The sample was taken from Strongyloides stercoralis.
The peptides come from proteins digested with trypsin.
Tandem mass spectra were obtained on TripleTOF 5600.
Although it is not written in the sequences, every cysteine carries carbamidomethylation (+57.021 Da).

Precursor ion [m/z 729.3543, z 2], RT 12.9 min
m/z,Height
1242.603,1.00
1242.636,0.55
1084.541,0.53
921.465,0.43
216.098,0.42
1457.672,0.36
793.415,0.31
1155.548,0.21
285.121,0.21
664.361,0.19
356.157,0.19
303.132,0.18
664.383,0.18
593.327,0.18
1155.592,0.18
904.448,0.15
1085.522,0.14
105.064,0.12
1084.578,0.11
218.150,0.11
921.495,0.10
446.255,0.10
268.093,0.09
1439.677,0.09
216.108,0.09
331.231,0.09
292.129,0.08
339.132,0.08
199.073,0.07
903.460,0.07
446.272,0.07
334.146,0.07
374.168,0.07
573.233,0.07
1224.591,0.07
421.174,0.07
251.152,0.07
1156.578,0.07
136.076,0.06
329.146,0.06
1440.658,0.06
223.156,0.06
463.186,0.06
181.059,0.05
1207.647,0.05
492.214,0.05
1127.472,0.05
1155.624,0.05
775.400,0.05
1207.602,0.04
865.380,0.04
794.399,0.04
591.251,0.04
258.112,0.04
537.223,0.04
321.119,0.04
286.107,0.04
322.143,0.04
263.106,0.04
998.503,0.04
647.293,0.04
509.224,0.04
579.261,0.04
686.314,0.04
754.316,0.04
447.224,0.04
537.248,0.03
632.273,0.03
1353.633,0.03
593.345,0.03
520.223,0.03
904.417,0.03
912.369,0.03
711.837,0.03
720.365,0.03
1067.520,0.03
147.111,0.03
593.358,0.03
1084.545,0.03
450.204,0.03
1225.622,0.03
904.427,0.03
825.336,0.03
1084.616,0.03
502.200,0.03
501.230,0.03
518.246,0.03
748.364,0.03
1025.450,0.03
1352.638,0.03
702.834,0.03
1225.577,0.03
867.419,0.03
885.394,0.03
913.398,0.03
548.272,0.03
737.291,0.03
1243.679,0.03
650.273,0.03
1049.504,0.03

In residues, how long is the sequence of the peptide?
Its length is 13 residues.

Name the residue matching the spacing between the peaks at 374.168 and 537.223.
The difference is 163.055, which corresponds to tyrosine (Y), residue mass 163.063.

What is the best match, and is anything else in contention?
SQSAYQEAFDIAK
P(correct): 99%
Close rivals: nothing close

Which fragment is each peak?
imm. Y at 136.076, y1 at 147.111, b2-NH3 at 199.073, b2 at 216.098, y2 at 218.150, b3-H2O at 285.121, b3-NH3 at 286.107, internal YQ at 292.129, b3 at 303.132, internal QEA at 329.146, y3 at 331.231, b4-H2O at 356.157, b4 at 374.168, internal YQE at 421.174, y4 at 446.255, internal AFDI at 447.224, b5 at 537.223, y5 at 593.327, y6 at 664.361, y7-H2O at 775.400, y7 at 793.415, b8 at 865.380, y8-H2O at 903.460, y8-NH3 at 904.448, y8 at 921.465, y9-NH3 at 1067.520, y9 at 1084.541, b10 at 1127.472, y10 at 1155.548, y11-H2O at 1224.591, y11-NH3 at 1225.577, y11 at 1242.603, y12-H2O at 1352.638, y12-NH3 at 1353.633

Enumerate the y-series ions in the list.
y1, y2, y3, y4, y5, y6, y7, y8, y9, y10 and y11.